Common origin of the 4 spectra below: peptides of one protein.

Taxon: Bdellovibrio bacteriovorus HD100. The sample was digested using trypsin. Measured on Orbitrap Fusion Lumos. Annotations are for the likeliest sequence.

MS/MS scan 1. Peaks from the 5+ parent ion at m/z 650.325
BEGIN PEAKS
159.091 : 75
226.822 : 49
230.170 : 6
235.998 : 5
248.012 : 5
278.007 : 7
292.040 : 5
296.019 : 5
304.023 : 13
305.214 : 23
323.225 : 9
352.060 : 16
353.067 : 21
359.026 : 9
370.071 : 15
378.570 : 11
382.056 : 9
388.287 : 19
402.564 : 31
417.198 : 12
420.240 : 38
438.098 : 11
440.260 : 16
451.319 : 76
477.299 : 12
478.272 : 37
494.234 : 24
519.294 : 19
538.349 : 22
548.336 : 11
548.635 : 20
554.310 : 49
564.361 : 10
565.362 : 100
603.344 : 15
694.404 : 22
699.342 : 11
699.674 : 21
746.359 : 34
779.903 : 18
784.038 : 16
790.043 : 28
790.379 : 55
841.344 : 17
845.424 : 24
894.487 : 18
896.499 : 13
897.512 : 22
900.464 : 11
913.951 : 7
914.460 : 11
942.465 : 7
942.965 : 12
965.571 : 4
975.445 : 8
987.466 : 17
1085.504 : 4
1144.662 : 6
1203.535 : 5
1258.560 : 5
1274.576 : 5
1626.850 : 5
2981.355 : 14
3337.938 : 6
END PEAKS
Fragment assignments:
159.091	immonium W
305.214	cleaved tag
420.240	b1
451.319	y1
519.294	b7^2
548.336	y2-17
565.362	y2
694.404	y3
699.342	b16^3
699.674	b16^3 isotope
779.903	b11^2
790.043	b19^3
790.379	b19^3 isotope
845.424	b12^2
913.951	b13^2
914.460	b13^2 isotope
942.465	b14^2
942.965	b14^2 isotope
Putative IDs:
1. [+304.2071]-DLRPGGHWAYTMHGPDGTNWENK[+304.2071]	very high

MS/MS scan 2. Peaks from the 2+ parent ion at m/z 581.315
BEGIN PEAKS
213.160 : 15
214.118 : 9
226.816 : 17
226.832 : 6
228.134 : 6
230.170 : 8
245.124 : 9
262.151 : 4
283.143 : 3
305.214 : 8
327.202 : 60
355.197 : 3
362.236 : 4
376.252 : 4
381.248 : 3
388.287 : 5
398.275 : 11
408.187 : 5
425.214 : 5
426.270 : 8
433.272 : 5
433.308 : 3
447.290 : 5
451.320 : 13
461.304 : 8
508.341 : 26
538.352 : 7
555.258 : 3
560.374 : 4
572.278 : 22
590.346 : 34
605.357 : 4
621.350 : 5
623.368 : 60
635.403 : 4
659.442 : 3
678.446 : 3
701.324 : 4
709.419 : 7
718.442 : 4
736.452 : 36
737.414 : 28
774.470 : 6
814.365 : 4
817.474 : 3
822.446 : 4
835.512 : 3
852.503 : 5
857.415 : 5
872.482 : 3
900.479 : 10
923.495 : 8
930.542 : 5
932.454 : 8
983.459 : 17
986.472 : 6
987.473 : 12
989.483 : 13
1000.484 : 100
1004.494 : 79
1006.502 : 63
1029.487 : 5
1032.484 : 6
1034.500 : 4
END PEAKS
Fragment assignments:
245.124	y2-17
262.151	y2
305.214	cleaved tag
362.236	b1
408.187	y3-17
425.214	y3
433.308	a2
461.304	b2
555.258	y4-17
572.278	y4
590.346	b3
701.324	y5
709.419	a4
737.414	b4
872.482	a5
900.479	b5
Putative IDs:
1. [+304.2071]-GVEFYSR	very high

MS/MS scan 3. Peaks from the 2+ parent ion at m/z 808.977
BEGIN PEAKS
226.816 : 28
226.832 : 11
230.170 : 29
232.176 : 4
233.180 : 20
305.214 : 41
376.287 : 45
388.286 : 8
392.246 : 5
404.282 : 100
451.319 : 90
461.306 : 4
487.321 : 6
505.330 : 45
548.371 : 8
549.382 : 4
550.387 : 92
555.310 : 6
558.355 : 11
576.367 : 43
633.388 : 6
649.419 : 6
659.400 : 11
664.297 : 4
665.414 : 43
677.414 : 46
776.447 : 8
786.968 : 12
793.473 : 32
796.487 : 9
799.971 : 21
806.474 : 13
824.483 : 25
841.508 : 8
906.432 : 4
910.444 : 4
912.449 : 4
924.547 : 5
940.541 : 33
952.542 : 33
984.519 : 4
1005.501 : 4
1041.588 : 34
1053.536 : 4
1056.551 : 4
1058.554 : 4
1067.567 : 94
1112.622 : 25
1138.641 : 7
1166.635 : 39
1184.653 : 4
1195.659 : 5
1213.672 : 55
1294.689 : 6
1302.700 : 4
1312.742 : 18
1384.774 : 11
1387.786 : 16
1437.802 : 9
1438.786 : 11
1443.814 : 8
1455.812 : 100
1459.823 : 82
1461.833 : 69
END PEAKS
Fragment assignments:
305.214	cleaved tag
376.287	a1
404.282	b1
451.319	y1
487.321	b2-18
505.330	b2
548.371	a3
550.387	y2
558.355	b3-18
576.367	b3
649.419	a4
659.400	b4-18
665.414	y3
677.414	b4
776.447	y4-17
793.473	y4
796.487	a5
799.971	prec-18^2
806.474	b5-18
824.483	b5
924.547	a6
940.541	y5
952.542	b6
1041.588	y6
1067.567	b7
1112.622	y7
1138.641	a8
1166.635	b8
1195.659	y8-18
1213.672	y8
Putative IDs:
1. [+304.2071]-VTATFQDVK[+304.2071]	very high

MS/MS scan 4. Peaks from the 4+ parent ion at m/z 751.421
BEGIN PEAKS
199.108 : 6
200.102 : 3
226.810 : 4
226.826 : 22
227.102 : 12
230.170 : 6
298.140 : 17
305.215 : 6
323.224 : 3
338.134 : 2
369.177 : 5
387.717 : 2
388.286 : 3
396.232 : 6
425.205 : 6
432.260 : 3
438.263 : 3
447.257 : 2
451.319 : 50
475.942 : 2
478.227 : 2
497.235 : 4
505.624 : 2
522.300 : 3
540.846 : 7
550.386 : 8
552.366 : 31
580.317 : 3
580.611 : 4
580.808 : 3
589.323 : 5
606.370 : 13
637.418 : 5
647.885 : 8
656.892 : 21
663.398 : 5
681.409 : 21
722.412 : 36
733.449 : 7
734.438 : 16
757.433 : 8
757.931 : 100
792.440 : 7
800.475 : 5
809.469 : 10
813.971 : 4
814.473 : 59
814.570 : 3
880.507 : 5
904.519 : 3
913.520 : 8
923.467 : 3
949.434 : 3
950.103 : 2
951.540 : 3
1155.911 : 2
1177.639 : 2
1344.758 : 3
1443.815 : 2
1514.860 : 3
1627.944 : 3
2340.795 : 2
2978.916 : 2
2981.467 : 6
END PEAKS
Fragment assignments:
199.108	int. PT
200.102	int. AQ
227.102	int. PE
298.140	int. PEA
305.215	cleaved tag
369.177	int. PEAA
396.232	y4-18^2
425.205	int. PTPE
451.319	y1
497.235	int. PEAAQ
540.846	b4^2
552.366	y2
580.317	y8-18^2
580.808	y8-17^2
589.323	y8^2
606.370	b5^2
647.885	b6-18^2
656.892	b6^2
663.398	y3-18
681.409	y3
722.412	b7^2
757.931	b8^2
792.440	y4-17
809.469	y4
814.473	b9^2
880.507	y5
904.519	b11-18^2
913.520	b11^2
951.540	y6
1177.639	y8
1443.815	b7
1514.860	b8
1627.944	b9
Putative IDs:
1. [+304.2071]-TK[+304.2071]LEMTMALPTPEAAQETK[+304.2071]	very high

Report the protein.
Activator of Hsp90 ATPase homologue 1/2-like C-terminal domain-containing protein (Bd3667, Q6MH87).

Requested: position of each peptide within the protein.
DLRPGGHWAYTMHGPDGTNWENK (50-72), VTATFQDVK (100-108), TKLEMTMALPTPEAAQETK (111-129), GVEFYSR (214-220).

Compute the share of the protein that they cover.
Coverage = 58/317 residues = 18%.